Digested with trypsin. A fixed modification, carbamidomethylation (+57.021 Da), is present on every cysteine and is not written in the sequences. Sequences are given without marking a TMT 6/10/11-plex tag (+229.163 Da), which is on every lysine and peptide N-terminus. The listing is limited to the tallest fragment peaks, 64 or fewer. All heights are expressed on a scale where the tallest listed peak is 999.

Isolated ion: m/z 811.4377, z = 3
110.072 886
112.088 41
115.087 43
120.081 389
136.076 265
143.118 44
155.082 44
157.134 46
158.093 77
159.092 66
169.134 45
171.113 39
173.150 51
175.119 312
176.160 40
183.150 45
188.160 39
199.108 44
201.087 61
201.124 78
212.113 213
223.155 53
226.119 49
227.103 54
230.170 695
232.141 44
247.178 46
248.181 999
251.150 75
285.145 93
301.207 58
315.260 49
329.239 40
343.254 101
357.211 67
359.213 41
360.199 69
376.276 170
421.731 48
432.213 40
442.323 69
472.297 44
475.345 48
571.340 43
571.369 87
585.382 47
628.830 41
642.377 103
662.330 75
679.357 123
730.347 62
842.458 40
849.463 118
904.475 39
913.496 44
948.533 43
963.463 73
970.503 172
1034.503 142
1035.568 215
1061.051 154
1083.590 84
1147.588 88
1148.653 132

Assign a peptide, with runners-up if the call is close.
LVEM(+15.99)GGSDLHLSVGLPPYFR
Confidence: 99%

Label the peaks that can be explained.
[(175.119, "y1"), (679.357, "y5"), (849.463, "y7"), (948.533, "y8"), (1035.568, "y9"), (1148.653, "y10"), (343.254, "b1"), (442.323, "b2"), (571.369, "b3"), (1034.503, "b8"), (1147.588, "b9"), (158.093, "y1-NH3"), (662.330, "y5-NH3"), (970.503, "b8-CH4SO"), (1083.590, "b9-CH4SO"), (315.260, "a1"), (143.118, "internal-GL-CO"), (171.113, "internal-GL"), (201.124, "internal-LS"), (223.155, "internal-LH-CO"), (251.150, "internal-LH"), (357.211, "internal-LSVG"), (110.072, "imm. H"), (112.088, "imm. R-NH3"), (120.081, "imm. F"), (136.076, "imm. Y"), (230.170, "intact tag")]

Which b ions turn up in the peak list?
b1, b2, b3, b8 and b9.

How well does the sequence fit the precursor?
The calculated m/z comes out at 811.4330, for an error of +5.8 ppm.

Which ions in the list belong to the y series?
y1, y5, y7, y8, y9 and y10.

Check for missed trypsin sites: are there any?
None present.